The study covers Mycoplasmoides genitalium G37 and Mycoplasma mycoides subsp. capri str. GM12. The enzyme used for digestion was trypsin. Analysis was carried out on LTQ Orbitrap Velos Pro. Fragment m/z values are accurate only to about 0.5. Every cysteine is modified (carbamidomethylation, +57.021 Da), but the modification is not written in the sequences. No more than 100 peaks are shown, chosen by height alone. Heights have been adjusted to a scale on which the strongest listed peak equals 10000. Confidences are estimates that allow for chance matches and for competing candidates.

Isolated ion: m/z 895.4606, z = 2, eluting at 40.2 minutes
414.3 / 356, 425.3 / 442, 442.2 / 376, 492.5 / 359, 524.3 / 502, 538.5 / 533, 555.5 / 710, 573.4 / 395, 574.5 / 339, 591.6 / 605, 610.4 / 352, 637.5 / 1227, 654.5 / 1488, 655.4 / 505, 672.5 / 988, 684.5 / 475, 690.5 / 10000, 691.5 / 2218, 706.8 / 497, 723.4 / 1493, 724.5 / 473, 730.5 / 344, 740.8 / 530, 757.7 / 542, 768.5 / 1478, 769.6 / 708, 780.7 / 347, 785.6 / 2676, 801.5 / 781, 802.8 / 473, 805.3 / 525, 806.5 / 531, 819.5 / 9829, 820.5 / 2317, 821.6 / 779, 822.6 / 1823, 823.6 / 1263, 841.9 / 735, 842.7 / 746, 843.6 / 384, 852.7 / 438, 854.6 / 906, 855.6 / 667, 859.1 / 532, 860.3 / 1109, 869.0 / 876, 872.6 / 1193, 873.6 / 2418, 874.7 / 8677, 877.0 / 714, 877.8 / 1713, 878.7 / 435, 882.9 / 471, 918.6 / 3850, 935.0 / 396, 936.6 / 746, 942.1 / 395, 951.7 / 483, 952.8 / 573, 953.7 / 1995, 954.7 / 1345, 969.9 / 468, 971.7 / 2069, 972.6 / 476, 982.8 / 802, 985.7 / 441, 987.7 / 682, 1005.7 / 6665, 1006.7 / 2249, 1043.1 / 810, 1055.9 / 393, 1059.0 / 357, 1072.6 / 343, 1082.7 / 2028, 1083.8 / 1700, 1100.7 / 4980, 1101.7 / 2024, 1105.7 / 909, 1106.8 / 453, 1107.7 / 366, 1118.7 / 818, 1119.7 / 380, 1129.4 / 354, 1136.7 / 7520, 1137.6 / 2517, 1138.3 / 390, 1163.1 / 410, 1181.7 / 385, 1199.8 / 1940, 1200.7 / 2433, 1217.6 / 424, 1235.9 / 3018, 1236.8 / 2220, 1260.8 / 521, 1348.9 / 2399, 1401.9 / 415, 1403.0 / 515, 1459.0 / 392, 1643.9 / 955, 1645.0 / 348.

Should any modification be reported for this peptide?
No, there is none to report.

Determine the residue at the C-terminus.
Lysine [K].

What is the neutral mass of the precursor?
From (m/z − 1.00728) × 2 we get 1788.907 Da.

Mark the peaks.
y7	690.5
y8	819.5
y9	918.6
y10	1005.7
y11	1136.7
y12	1235.9
y13	1348.9
b4	442.2
b5	555.5
b6	654.5
b7	785.6
b8	872.6
b9	971.7
b10	1100.7
b13	1401.9
b14	1459.0
b16	1643.9
y7-H2O	672.5
y8-H2O	801.5
y11-H2O	1118.7
y12-H2O	1217.6
b4-NH3	425.3
b5-NH3	538.5
b6-NH3	637.5
b7-NH3	768.5
b8-H2O	854.6
b9-H2O	953.7
b10-H2O	1082.7
a4	414.3
a7	757.7
b6 13C	655.4
y7 13C	691.5
b7-NH3 13C	769.6
y8 13C	820.5
b9 13C	972.6
y10 13C	1006.7
b10-H2O 13C	1083.8
b10 13C	1101.7
y11 13C	1137.6
b16 13C	1645.0

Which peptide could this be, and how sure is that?
LDNVLVMSVEPGFGGQK
Match confidence: 0.99

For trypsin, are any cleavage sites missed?
It has none.

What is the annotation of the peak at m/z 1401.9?
m/z 1401.9 is assigned as b13, that is, the first 13 residues (LDNVLVMSVEPGF), charge 1+.